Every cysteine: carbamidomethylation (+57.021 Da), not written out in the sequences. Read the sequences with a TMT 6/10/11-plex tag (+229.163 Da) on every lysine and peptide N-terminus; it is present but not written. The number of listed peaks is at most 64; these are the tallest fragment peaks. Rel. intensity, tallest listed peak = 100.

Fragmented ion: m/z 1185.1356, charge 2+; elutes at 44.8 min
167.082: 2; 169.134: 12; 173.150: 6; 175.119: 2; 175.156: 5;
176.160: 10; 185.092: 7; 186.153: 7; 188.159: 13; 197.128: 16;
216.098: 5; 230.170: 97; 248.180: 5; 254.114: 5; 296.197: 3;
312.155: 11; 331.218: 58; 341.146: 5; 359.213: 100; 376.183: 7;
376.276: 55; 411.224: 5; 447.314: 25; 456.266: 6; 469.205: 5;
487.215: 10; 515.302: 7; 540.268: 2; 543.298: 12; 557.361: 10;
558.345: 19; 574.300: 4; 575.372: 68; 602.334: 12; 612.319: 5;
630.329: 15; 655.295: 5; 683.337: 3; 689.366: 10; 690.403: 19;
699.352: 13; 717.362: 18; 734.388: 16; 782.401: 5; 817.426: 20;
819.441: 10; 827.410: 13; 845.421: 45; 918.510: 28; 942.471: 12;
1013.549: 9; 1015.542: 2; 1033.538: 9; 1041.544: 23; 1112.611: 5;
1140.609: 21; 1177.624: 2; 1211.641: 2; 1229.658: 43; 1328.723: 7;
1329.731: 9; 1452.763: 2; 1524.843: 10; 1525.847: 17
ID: EPSSSQPVVPVDVEDQAK (firm)
Elemental formula: C97[13C]8H171N23[15N]2O36
Error: +1.6 ppm
Matched intensity: 90%
Bonds covered: 16 of 17
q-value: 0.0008
Protein: Pre-B-cell leukemia transcription factor-interacting protein 1 (Pbxip1, Q3TVI8)
Protein positions: 162-179
Precursor neutral mass: 2368.257 Da
Residues whose order the peaks leave open: P10-V11
Fragment assignments: 359.213 (b1), 230.170 (intact tag), 575.372 (y3), 331.218 (a1), 376.276 (y1), 845.421 (b6), 1229.658 (y9), 918.510 (y6), 447.314 (y2), 1041.544 (b8), 1140.609 (b9), 817.426 (a6), 690.403 (y4), 558.345 (y3-NH3), 717.362 (b5), 1525.847 (y12 13C), 197.128 (internal-PV), 630.329 (b4), 827.410 (b6-H2O), 699.352 (b5-H2O), 942.471 (b7), 169.134 (internal-PV-CO), 543.298 (b3), 602.334 (a4), 312.155 (internal-PVD), 819.441 (y5), 689.366 (a5), 1524.843 (y12), 487.215 (internal-PSSSQ), 557.361 (y3-H2O), 1013.549 (a8), 1329.731 (y10 13C), 1033.538 (y7), 1328.723 (y10), 185.092 (internal-PS), 515.302 (a3), 456.266 (b2), 612.319 (b4-H2O), 1112.611 (a9), 411.224 (internal-VPVD), 655.295 (internal-PVDVED), 216.098 (internal-SQ), 296.197 (internal-PVV), 167.082 (internal-PS-H2O), 1211.641 (y9-H2O), 540.268 (internal-PVDVE)

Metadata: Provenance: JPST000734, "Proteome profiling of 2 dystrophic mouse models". Source species: Mus musculus. Recorded for this sample: strain: C57BL/6 background; material: tibialis anterior muscle; health: mixed: healthy and Duchenne muscular dystrophy models; multiplexed genotypes: wild type, mdx, mdx52 (3 mice each); fraction: IEF fraction 13. Proteolysis: trypsin. Instrument = Q Exactive; fragmentation = HCD.